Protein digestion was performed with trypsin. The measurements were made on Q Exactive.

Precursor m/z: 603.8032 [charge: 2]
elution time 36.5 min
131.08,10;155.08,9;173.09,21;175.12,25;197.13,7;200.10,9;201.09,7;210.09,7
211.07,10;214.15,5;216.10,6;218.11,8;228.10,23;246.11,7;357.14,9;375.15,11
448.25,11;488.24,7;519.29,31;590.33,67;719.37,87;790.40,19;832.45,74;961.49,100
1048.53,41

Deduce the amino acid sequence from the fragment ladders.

The neutral mass of the precursor (m/z 603.8032, 2+) is 1205.592 Da.

y ladder from the C-terminus, baseline water + proton = 19.018:
y1 175.12: +156.10 = R
y ion 448.25: +273.13 = a gap, perhaps C(+57.02) + L/I, or S + W
y ion 519.29: +71.04 = A
y ion 590.33: +71.04 = A
y ion 719.37: +129.04 = E
y ion 832.45: +113.08 = L/I
y ion 961.49: +129.04 = E
y ion 1048.53: +87.04 = S
Gap between the last y ion and the whole peptide (MH+): 158.07 = T with the terminal +57.02

b ladder (N-terminus first), start = proton (1.007):
b2 246.11: +245.10 = a gap, perhaps M + N
b3 375.15: +129.04 = E
b4 488.24: +113.09 = L/I

From these steps alone: (cam)-TSELEAA{273.13}R. Mass does not tell L from I, so L stands for either.

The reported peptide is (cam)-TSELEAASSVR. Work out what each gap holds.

- SSV: calculated 273.132, observed 273.13
The whole peptide comes to 1205.589 Da, against 1205.592 measured.

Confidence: very likely, 85%
Fragment assignments:
- 961.49: y9
- 719.37: y7
- 832.45: y8
- 590.33: y6
- 1048.53: y10
- 519.29: y5
- 175.12: y1
- 228.10: b2-H2O
- 173.09: internal EA-CO
- 448.25: y4
- 375.15: b3
- 131.08: a1
- 357.14: b3-H2O
- 218.11: a2
- 201.09: internal EA
- 488.24: b4
- 246.11: b2